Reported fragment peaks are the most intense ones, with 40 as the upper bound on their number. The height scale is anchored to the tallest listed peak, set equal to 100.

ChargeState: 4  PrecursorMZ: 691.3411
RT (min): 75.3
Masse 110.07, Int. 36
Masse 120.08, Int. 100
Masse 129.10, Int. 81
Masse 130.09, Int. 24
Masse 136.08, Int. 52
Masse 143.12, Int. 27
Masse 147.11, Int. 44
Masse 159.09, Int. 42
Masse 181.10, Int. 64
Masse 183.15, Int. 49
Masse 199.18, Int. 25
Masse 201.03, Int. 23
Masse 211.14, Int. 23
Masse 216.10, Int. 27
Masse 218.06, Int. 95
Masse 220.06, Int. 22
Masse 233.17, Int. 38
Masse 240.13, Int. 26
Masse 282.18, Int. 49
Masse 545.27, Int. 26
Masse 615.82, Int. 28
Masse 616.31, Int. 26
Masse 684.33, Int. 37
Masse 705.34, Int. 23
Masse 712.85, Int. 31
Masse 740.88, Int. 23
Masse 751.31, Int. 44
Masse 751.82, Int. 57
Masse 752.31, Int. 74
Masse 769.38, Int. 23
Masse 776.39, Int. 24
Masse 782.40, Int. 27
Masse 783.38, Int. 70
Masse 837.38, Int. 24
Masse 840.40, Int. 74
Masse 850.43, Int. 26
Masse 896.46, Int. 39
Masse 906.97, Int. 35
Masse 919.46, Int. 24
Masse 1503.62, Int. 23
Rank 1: VIH[+57.0215]DNFGIEEALM[+15.9949]TTVHAYTATQK
Certainty: 0.15
Lower-ranked matches: VIHDNFGIE[+57.0215]EALM[+15.9949]TTVHAYTATQK (prob. 0.05); VIHD[+57.0215]NFGIEEALM[+15.9949]TTVHAYTATQK (prob. 0.05); VIHDNFGIEE[+57.0215]ALM[+15.9949]TTVHAYTATQK (prob. 0.05)
These differ only in where the modification sits.
Measured neutral mass: 2761.335 Da
Interpreted peaks (top candidate): 120.08 is Imm-F, 129.10 is y1-H2O, 840.40 is b7, 783.38 is b6, 136.08 is Imm-Y, 147.11 is y1, 684.33 is y12++, 110.07 is Imm-H, 782.40 is y7, 919.46 is y8, 776.39 is y14++, 130.09 is y1-NH3, 740.88 is y13++

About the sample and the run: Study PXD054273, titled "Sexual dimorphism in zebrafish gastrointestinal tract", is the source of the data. The material is from Danio rerio. The sample: material: gastrointestinal tract. Digestion protease: trypsin. Acquired on Q Exactive HF with HCD.